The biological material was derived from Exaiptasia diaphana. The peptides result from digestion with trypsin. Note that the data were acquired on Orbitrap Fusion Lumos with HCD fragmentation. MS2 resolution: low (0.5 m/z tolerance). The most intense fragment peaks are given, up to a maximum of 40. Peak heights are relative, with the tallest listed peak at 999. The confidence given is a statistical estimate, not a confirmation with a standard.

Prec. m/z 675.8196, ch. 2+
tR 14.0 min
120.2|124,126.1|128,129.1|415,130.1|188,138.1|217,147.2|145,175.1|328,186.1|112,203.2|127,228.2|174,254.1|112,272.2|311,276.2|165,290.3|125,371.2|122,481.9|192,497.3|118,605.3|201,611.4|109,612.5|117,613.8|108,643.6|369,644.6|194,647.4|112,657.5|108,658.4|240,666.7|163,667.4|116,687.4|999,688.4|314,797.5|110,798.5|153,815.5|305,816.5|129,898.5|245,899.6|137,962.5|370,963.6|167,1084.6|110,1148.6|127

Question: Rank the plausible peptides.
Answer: {"TTSVM(ox)QPTAQDR": 0.99}

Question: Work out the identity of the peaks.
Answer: a2 or y1 = 175.1, b2 = 203.2, b3-H2O = 272.2, y2 or b3 = 290.3, b4-H2O = 371.2, y8++ = 481.9, y6 = 687.4, y6 isotope = 688.4, y7-H2O = 797.5, y7-NH3 = 798.5, y7 = 815.5, y7 isotope = 816.5, y8 = 962.5, y8 isotope = 963.6, y10 = 1148.6

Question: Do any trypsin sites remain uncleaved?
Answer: No missed sites.

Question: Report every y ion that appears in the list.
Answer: y6, y7, y8 and y10.